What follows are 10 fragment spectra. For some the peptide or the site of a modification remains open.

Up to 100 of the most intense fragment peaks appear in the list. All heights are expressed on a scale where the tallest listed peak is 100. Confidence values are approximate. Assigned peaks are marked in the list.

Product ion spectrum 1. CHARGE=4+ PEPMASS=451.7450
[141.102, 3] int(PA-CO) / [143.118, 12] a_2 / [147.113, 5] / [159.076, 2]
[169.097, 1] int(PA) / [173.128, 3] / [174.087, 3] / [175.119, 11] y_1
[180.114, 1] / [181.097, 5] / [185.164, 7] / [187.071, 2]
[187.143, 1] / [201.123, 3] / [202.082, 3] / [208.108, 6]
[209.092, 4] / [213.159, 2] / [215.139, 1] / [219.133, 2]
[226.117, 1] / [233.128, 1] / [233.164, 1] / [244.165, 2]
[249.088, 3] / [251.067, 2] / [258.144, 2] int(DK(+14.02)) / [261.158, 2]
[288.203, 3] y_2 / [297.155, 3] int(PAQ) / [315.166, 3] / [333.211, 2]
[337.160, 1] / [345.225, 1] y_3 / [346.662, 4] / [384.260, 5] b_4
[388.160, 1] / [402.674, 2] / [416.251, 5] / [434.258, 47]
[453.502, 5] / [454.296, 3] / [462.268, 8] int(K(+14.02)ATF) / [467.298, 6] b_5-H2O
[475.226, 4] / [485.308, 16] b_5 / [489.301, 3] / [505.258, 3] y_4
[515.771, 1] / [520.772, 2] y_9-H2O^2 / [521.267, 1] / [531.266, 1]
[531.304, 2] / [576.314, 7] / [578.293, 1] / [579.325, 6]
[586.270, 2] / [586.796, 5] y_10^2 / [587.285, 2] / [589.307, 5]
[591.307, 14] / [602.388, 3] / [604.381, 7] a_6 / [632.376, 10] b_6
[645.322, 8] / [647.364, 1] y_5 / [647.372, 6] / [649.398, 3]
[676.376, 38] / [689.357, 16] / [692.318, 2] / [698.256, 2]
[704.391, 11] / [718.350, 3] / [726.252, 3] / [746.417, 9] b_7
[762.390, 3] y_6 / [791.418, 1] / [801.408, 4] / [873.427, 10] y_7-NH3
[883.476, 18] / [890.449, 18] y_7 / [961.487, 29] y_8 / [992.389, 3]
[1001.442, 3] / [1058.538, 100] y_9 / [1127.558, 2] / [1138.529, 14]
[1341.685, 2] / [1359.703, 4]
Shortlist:
1. AVK(+14.02)ATFNPAQDK(+14.02)C(+57.02)GIR	0.85
2. another sequence or form	0.15
Mass error: +2.6 ppm; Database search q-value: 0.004; Protein's organism: Homo sapiens; Measured neutral mass: 1802.951 Da

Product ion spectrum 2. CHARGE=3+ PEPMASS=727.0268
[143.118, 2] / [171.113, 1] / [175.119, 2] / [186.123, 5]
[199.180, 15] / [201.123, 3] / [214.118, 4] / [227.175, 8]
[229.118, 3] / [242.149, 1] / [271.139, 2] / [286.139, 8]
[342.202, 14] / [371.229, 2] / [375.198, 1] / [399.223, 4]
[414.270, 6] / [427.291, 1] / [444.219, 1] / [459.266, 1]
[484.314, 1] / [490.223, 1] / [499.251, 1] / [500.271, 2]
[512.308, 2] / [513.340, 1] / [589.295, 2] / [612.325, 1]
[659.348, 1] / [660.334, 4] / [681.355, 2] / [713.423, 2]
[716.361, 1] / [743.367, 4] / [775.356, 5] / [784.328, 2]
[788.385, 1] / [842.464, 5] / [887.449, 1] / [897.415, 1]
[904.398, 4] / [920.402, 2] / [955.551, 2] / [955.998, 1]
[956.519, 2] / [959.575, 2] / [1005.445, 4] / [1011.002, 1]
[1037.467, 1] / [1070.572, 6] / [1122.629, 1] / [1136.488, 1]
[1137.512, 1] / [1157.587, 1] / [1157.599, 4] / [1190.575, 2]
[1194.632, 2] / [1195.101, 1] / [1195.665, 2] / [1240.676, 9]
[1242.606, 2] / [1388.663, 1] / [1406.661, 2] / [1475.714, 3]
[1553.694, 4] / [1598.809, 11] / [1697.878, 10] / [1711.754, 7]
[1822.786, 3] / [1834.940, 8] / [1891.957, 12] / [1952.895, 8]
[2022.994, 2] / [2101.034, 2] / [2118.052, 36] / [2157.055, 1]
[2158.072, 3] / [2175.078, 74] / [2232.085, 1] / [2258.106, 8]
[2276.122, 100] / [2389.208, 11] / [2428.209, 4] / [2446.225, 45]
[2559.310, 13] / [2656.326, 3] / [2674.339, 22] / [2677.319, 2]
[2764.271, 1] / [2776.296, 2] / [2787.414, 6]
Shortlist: unidentified
Measured neutral mass: 2178.059 Da

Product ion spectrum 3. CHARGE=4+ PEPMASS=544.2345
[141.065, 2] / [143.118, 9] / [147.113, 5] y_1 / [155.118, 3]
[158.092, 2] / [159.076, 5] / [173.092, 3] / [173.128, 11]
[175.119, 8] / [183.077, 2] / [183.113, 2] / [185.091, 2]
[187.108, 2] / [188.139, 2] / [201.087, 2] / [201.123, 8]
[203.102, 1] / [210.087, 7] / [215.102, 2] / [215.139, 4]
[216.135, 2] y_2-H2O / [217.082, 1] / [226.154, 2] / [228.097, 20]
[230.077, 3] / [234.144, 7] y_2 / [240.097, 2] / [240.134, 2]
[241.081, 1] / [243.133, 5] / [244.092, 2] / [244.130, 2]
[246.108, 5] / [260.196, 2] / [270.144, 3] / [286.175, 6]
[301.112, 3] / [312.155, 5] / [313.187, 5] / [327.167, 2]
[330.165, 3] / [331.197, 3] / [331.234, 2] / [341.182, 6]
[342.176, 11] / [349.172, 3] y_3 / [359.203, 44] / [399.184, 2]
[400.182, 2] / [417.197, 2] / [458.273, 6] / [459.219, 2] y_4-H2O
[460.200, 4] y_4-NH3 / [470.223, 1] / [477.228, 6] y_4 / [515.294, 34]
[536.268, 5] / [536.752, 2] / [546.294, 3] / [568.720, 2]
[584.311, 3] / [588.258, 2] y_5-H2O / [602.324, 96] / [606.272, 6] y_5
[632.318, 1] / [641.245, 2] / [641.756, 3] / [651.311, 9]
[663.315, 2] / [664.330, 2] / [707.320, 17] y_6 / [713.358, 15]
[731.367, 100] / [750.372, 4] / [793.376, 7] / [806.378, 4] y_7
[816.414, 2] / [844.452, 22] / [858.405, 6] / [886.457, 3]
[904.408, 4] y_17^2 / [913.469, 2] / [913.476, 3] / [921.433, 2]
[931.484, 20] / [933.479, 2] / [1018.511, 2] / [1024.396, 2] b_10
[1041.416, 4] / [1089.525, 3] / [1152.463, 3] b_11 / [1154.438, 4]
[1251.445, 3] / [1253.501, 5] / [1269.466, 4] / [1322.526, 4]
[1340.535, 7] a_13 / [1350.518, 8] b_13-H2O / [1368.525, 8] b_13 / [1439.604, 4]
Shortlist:
1. VDNALQSGNSQESVTEQDSK with a calcium ion in place of two protons (+37.947 Da) (unlocalised)	0.40
2. another sequence or form	0.60
Measured neutral mass: 2172.909 Da

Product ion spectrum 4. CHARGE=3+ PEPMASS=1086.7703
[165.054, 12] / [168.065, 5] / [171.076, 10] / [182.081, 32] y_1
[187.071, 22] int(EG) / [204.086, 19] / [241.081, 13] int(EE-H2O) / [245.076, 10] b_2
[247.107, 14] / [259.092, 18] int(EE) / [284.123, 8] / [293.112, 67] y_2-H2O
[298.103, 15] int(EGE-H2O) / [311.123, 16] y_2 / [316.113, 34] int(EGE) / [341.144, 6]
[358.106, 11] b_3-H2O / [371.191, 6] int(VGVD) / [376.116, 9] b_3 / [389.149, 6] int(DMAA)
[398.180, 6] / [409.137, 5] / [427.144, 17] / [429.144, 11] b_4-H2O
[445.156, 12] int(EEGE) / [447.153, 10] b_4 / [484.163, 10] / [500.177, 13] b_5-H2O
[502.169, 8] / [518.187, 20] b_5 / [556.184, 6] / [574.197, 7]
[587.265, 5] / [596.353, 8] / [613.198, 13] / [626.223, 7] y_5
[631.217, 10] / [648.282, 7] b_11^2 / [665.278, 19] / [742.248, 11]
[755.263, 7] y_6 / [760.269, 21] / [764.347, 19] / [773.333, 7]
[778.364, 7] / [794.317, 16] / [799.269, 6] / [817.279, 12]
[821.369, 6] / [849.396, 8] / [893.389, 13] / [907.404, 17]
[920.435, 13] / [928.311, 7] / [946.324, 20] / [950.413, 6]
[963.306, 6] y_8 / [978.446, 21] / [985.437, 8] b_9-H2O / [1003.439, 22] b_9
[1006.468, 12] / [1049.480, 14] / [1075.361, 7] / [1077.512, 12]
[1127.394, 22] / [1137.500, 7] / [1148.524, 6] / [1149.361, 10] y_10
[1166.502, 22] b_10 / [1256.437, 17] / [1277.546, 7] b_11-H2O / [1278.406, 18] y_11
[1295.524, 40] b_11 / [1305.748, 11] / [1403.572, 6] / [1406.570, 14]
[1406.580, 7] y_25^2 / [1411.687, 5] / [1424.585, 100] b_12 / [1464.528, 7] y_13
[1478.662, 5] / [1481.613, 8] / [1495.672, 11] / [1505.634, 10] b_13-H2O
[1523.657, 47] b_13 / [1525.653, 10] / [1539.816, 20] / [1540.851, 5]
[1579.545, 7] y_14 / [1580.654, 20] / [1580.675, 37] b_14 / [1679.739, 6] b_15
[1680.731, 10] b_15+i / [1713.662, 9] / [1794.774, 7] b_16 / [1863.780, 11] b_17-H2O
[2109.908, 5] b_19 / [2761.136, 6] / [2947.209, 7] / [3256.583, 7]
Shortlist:
1. EDMAALEKDYEEVGVDSVEGEGEEEGEEY, carrying a sodium ion in place of a proton (+21.982 Da) at an undetermined site	0.90
Measured neutral mass: 3257.289 Da

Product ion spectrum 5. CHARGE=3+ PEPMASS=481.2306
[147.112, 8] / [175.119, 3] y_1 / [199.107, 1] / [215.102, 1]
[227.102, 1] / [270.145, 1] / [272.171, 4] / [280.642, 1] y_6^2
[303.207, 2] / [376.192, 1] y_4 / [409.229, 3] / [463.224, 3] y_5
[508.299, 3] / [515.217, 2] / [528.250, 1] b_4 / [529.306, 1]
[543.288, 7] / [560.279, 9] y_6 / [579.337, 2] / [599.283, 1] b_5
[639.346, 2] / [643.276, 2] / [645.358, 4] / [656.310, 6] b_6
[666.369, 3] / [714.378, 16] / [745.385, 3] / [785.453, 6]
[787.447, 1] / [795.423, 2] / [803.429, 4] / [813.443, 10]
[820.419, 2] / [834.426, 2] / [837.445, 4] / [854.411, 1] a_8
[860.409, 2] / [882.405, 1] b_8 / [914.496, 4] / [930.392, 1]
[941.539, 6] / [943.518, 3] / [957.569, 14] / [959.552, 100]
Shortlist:
1. (+57.02)-GRQEAGPEPSGSGR	0.30
2. another sequence or form	0.70
Measured neutral mass: 1440.670 Da

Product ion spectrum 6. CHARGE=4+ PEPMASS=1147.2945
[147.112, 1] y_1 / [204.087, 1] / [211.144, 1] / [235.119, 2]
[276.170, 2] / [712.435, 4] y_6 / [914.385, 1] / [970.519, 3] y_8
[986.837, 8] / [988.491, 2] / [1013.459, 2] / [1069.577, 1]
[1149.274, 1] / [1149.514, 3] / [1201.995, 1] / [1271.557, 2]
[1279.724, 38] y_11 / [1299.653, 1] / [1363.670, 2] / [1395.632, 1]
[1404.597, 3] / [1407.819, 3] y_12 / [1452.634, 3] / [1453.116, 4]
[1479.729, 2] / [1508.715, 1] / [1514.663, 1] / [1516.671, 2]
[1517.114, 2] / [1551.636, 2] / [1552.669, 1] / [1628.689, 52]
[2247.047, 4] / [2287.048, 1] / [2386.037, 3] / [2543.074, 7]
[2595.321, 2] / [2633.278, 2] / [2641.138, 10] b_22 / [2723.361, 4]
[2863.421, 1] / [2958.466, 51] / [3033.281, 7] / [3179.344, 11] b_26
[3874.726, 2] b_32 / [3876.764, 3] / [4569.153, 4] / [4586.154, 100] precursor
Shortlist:
1. TYETTLEKC(+57.02)C(+57.02)AAADPHEC(+57.02)YAK(+42.01)VFDEFKPLVEEPQNLIK	0.15
2. TYETTLEK(+42.01)C(+57.02)C(+57.02)AAADPHEC(+57.02)YAKVFDEFKPLVEEPQNLIK	0.15
3. another sequence or form	0.70
Measured neutral mass: 4585.149 Da

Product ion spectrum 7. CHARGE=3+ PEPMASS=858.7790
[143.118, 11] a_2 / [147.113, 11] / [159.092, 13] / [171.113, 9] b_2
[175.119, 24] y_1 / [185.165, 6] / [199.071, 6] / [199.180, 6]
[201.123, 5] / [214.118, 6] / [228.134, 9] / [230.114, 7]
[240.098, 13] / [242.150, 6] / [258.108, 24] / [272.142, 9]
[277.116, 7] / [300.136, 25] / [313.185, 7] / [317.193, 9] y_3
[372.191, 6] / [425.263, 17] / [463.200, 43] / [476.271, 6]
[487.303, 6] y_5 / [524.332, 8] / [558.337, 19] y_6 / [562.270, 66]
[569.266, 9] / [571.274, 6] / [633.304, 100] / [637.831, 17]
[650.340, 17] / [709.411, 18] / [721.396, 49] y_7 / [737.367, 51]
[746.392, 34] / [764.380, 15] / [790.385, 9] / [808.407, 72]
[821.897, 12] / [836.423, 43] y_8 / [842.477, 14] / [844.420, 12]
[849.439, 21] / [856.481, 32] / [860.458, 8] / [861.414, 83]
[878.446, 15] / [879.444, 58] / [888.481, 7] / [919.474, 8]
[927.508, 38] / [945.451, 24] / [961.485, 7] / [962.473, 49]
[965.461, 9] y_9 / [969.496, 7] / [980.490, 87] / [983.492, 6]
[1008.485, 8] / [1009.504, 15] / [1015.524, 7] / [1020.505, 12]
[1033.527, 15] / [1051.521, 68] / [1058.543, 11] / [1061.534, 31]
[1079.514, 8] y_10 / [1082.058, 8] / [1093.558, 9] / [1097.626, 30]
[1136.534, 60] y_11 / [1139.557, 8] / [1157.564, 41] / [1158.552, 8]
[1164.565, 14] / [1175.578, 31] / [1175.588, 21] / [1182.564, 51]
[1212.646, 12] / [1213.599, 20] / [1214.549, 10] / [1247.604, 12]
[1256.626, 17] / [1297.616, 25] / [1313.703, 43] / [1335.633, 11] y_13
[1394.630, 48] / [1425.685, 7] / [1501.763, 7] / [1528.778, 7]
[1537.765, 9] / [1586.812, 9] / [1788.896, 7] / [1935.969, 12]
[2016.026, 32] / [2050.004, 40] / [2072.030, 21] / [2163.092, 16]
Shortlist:
1. AVSSAIAQLLGEVAQGNEN(+0.98)YAGIAAR	0.90
Mass error: +2.6 ppm; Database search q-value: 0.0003; Protein's organism: Homo sapiens; Measured neutral mass: 2573.315 Da

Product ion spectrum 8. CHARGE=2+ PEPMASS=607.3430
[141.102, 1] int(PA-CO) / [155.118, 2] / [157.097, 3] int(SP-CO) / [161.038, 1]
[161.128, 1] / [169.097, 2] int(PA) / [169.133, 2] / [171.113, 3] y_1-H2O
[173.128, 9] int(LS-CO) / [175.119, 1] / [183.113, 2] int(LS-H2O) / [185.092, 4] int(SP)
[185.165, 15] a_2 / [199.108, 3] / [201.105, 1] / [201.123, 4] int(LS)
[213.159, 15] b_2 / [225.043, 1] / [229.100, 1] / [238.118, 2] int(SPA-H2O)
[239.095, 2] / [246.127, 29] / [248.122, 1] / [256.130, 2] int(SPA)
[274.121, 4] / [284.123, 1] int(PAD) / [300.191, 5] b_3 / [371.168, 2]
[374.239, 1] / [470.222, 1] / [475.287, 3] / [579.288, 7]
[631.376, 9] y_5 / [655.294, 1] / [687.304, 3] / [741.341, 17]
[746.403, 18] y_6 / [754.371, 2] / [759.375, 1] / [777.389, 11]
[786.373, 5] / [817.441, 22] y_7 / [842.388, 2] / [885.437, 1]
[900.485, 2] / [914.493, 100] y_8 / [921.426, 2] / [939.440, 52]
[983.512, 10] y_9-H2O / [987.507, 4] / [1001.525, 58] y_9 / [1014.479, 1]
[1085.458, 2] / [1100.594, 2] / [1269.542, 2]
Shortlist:
1. VLSPADKTNVK(+42.01)	0.60
2. VLSPADK(+42.01)TNVK	0.30
Protein's organism: Homo sapiens; Measured neutral mass: 1212.671 Da

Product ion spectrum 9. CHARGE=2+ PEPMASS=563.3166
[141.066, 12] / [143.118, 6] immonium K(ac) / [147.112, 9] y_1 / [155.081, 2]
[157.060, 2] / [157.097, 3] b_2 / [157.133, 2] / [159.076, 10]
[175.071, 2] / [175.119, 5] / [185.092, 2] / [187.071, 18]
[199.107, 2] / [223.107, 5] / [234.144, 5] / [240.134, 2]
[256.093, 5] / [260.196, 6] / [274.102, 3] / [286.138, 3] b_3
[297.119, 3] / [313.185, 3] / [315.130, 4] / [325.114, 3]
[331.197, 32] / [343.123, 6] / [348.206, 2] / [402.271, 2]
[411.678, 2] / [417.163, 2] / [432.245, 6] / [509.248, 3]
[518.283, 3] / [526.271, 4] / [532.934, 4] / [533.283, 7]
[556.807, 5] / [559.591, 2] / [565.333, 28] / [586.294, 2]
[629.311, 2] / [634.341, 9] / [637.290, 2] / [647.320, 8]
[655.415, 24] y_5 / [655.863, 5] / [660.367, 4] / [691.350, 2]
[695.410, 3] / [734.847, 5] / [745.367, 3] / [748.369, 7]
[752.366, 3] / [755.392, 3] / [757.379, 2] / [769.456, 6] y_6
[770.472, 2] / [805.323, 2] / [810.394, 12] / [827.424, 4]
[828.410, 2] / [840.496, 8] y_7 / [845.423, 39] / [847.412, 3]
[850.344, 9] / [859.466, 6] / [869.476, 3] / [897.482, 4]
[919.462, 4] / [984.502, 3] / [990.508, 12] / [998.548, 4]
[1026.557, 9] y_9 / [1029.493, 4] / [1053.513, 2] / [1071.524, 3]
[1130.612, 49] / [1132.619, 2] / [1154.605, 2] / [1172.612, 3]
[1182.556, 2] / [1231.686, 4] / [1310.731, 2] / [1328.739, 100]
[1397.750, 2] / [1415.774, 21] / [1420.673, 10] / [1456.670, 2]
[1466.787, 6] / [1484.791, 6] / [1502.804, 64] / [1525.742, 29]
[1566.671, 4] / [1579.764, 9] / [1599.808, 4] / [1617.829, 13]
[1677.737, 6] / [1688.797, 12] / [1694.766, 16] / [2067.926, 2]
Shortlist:
1. VGEANPK(+42.01)LQK	0.35
2. another sequence or form	0.65
Measured neutral mass: 1124.619 Da

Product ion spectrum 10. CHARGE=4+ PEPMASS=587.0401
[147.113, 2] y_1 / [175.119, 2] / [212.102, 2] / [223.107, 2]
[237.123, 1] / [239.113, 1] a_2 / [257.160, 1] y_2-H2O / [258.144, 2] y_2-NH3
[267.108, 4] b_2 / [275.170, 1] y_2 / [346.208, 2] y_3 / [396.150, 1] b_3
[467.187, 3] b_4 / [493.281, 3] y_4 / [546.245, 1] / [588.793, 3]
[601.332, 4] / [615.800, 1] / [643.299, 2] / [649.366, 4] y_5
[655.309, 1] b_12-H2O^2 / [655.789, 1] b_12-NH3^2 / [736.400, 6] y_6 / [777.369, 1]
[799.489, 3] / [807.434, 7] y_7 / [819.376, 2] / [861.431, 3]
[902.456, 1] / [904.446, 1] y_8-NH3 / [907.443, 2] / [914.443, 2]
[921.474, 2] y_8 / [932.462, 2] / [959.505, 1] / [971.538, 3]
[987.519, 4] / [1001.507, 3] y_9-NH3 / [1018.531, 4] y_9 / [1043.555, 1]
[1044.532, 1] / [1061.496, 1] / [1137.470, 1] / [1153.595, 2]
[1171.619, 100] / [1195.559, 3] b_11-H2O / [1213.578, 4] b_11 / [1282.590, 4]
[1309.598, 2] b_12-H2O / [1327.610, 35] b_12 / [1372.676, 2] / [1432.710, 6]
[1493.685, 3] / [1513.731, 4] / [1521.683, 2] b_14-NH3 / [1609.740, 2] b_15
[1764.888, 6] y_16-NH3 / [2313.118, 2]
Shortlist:
1. HEEAPGHRPTTNPNASK(+27.99)FAQK	0.90
Mass error: +0.2 ppm; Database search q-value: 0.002; Protein's organism: Homo sapiens; Measured neutral mass: 2344.131 Da

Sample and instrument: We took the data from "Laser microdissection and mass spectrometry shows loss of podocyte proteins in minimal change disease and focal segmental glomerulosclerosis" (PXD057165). The sample comes from Homo sapiens. FFPE kidney sections on PEN slides, deparaffinized; glomeruli laser-microdissected; proteins extracted by heating at 98°C in Tris/zwittergent, reduced with TCEP, alkylated with iodoacetamide, digested with trypsin/LysC; label-free LC-MS/MS on Q Exactive. Cleavage enzyme: trypsin. Run on Q Exactive.